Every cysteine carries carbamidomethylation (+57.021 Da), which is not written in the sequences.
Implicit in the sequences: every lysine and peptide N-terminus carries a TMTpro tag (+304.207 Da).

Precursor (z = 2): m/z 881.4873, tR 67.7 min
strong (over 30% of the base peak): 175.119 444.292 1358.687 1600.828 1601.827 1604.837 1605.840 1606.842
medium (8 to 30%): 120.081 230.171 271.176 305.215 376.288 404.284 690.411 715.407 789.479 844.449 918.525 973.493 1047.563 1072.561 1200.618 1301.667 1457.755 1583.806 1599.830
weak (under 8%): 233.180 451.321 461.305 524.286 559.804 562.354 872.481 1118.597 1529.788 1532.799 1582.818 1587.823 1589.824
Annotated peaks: 175.119 y1 +R; 444.292 y4 +GVL; 715.407 y7 +AAE; 844.449 y8 +E; 973.493 y9 +E; 1072.561 y10 +V; 1200.618 y11 +Q; 1301.667 y12 +T; 1358.687 y13 +G; 404.284 b1 +V; 461.305 b2 +G; 562.354 b3 +T; 690.411 b4 +Q; 789.479 b5 +V; 918.525 b6 +E; 1047.563 b7 +E; 1118.597 b8 +A; 271.176 y2-NH3; 1457.755 b12-NH3; 376.288 a1; 872.481 prec-H2O(2+); 305.215 cleaved tag
Best candidate: VGTQVEEAAEGVLR
Confidence in the match: secure
Other possibilities: -
Mods: only the fixed ones
Formula: C69[13C]7H129N19[15N]2O26
Monoisotopic mass: 1760.9593 Da
Explained intensity: 47%
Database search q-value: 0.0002
Source protein: E3 ubiquitin-protein ligase TRIM56 (TRIM56, Q9BRZ2)
Position in protein: 251-264
Protein's organism: Homo sapiens
Stretches of unproven order: A9-E10, G11-L13

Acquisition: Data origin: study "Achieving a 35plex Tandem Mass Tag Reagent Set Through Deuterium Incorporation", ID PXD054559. organism=Homo sapiens. Recorded for this sample: material: cells. The digestion used trypsin. The experiment used HCD for fragmentation.